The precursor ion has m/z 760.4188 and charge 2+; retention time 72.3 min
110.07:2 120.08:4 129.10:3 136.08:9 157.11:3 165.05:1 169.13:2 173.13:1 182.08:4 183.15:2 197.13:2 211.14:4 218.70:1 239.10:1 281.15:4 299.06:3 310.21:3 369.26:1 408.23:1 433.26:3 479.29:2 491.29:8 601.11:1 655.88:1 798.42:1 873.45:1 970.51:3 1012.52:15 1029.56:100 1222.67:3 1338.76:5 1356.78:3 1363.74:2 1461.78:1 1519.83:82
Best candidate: RYLPREVDPLVY
Assignment confidence: 99%
Modified residues: none
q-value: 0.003
Protein's organism: Homo sapiens
Stretches of unproven order: Y2-L3, P4-E6, V7-D8, P9-L10
Fragment assignments: 182.08 [y1], 281.15 [y2], 491.29 [y4], 1363.74 [y11], 433.26 [b3], 408.23 [b6++], 1029.56 [b8], 1338.76 [b11], 798.42 [b6-NH3], 1012.52 [b8-NH3], 1222.67 [b10-NH3], 1519.83 [p], 183.15 [int. LP-CO], 211.14 [int. LP], 310.21 [int. PLV], 136.08 [Y immonium]

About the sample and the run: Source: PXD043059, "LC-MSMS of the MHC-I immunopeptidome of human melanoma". The biological material was derived from Homo sapiens. The analysis was done without digesting the sample with a protease. Instrument = orbitrap.